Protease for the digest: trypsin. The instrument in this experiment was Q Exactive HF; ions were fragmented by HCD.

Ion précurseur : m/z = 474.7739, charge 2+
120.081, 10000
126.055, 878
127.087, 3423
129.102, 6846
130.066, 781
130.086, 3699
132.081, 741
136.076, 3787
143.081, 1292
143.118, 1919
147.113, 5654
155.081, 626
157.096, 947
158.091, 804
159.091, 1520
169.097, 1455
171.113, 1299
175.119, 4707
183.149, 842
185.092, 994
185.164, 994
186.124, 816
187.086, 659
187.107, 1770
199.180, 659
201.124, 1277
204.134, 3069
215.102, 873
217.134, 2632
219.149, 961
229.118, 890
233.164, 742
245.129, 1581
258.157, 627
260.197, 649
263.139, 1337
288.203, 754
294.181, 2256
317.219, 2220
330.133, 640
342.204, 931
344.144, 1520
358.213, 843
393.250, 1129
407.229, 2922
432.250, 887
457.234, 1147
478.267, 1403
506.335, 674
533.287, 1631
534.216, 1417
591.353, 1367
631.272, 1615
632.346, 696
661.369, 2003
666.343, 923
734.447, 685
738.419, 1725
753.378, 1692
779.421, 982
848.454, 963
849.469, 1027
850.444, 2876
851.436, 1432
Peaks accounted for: 147.11 = y(1) +K | 294.18 = y(2) +F | 393.25 = y(3) +V | 506.34 = y(4) +I | 734.45 = y(6) +DI | 849.47 = y(7) +D | 215.10 = b(2) +VD | 330.13 = b(3) +D | 129.10 = y(1)-H2O | 130.09 = y(1)-NH3 | 187.11 = a(2) | 342.20 = internal DII | 344.14 = internal DDI | 120.08 = immonium F
Sequences that fit: {"VDDIIVFK": 0.99}
PTMs: none | Theoretical neutral mass: 947.5328 Da | Mass error: +0.5 ppm | Explained intensity: 34% | Measured neutral mass: 947.533 Da | Residues whose order the peaks leave open: none